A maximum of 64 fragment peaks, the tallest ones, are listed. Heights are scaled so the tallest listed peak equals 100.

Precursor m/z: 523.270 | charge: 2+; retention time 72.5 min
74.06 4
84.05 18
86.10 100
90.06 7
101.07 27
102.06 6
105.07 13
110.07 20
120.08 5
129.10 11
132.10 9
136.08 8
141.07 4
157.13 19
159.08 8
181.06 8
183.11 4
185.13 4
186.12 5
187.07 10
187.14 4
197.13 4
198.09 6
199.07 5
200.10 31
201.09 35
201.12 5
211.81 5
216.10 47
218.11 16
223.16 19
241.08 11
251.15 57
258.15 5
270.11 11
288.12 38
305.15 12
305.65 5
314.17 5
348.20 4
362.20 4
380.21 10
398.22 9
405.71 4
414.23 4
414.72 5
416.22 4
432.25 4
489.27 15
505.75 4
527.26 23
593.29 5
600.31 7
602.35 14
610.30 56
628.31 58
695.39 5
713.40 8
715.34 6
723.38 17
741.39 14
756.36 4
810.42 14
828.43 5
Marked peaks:
- y1 +A, 90.06
- y2 +Q, 218.11
- y3 +S, 305.15
- b2 +HL, 251.15
- b3 +F, 398.22
- b4 +E, 527.26
- b5 +T, 628.31
- b6 +I, 741.39
- b7 +S, 828.43
- b7++, 414.72
- y2-H2O, 200.10
- y2-NH3, 201.09
- y3-NH3, 288.12
- b3-H2O, 380.21
- b5-H2O, 610.30
- b5-H2O++, 305.65
- b6-H2O, 723.38
- b6-H2O++, 362.20
- b7-H2O, 810.42
- b7-H2O++, 405.71
- a2, 223.16
- a5, 600.31
- a6, 713.40
- internal IS-H2O, 183.11
- internal SQ-H2O, 198.09
- internal IS, 201.12
- internal SQ, 216.10
- immonium T, 74.06
- immonium E-H2O, 84.05
- immonium L/I, 86.10
- immonium Q, 101.07
- immonium E, 102.06
- immonium H, 110.07
- immonium F, 120.08
Putative IDs:
1. HLFETISQA (99%)
Mods: none
Calculated mass: 1044.5240 Da
Matched intensity: 76%
Bonds covered: 7 of 8
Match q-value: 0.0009
Protein match: Proteasome subunit beta type-3 (PSMB3, P49720)
Residues: 162-170
Taxon: Homo sapiens

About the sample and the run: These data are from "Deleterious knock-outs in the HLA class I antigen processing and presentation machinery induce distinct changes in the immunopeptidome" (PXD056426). Biological source: Homo sapiens. The sample: strain: HAP1; material: cultured cells; extract: HLA class I immunopeptides (W6/32 immunoprecipitation). These are peptides measured without any protease digest. Fragmentation by HCD; spectra measured on Q Exactive HF.